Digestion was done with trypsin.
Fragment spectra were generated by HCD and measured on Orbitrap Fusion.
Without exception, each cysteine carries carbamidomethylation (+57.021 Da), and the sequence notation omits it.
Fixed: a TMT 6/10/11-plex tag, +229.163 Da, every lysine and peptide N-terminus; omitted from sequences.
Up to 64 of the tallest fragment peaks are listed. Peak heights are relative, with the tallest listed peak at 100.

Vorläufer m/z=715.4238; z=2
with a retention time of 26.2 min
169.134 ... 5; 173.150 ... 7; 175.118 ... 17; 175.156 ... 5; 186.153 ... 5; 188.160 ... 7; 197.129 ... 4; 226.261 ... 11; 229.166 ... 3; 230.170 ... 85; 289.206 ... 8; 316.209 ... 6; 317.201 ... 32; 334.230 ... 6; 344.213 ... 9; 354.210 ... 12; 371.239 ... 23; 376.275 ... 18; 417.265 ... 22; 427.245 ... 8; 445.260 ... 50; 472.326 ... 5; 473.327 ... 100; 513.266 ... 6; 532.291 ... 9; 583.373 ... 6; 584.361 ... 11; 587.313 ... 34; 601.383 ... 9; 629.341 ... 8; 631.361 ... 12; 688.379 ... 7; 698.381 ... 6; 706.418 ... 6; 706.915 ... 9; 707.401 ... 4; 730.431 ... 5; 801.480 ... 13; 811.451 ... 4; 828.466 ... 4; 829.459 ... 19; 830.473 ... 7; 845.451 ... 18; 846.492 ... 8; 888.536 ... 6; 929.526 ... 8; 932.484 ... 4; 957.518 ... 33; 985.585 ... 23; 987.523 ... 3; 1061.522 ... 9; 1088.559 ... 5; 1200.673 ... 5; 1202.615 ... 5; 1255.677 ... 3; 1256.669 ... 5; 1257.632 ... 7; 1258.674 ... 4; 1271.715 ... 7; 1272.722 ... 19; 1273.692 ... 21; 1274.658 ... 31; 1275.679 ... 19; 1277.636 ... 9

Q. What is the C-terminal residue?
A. K (lysine).

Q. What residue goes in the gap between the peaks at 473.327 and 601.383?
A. A difference of 128.056 is observed; it matches glutamine (Q), residue mass 128.059.

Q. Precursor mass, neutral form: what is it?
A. 1428.833 Da, found by subtracting 1.00728 from the m/z and multiplying the difference by 2.

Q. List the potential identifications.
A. {"SQPSSLQPK": 0.99}

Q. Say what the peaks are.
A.
y1 376.275
y2 473.327
y3 601.383
y6 888.536
y7 985.585
b1 317.201
b2 445.260
b4 629.341
b6 829.459
b7 957.518
y3-H2O 583.373
y3-NH3 584.361
b2-H2O 427.245
b6-H2O 811.451
a1 289.206
a2 417.265
a7 929.526
parent-H2O^2 706.418
parent-NH3^2 706.915
PSSLQ internal 513.266
whole tag 230.170

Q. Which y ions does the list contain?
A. y1, y2, y3, y6 and y7.